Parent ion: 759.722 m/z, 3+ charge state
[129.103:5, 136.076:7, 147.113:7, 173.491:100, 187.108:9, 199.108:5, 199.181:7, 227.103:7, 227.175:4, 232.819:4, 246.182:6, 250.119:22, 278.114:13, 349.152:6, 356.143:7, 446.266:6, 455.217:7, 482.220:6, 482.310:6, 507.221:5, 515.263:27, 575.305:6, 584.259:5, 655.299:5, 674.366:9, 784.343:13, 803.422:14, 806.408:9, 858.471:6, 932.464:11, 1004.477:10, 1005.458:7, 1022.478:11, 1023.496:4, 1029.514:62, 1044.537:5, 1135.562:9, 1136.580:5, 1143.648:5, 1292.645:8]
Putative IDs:
1) NYASAK[+58.0055]LSELLPEEVEAEVK, probability 0.70
Observed mass: 2276.144 Da
Peak identities:
[129.103:5 [y1-H2O], 136.076:7 [immonium Y], 147.113:7 [y1], 173.491:100 [?], 187.108:9 [?], 199.108:5 [PE-CO internal], 199.181:7 [LL-CO internal], 227.103:7 [PE internal], 227.175:4 [LL internal], 232.819:4 [?], 246.182:6 [y2], 250.119:22 [a2], 278.114:13 [b2], 349.152:6 [b3], 356.143:7 [PEE internal], 446.266:6 [y4], 455.217:7 [PEEV internal], 482.220:6 [?], 482.310:6 [?], 507.221:5 [b5], 515.263:27 [y9^2], 575.305:6 [y5], 584.259:5 [PEEVE internal], 655.299:5 [PEEVEA internal], 674.366:9 [y6], 784.343:13 [?], 803.422:14 [y7], 806.408:9 [b7], 858.471:6 [?], 932.464:11 [y8], 1004.477:10 [b9-H2O], 1005.458:7 [b9-NH3], 1022.478:11 [b9], 1023.496:4 [?], 1029.514:62 [y9], 1044.537:5 [?], 1135.562:9 [b10], 1136.580:5 [?], 1143.648:5 [?], 1292.645:8 [?]]

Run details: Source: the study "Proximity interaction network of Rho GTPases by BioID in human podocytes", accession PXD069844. Taxon: Homo sapiens. The sample: material: immortalized podocytes, streptavidin pulldown. Digestion was done with trypsin. The experiment used Orbitrap Fusion as its mass spectrometer.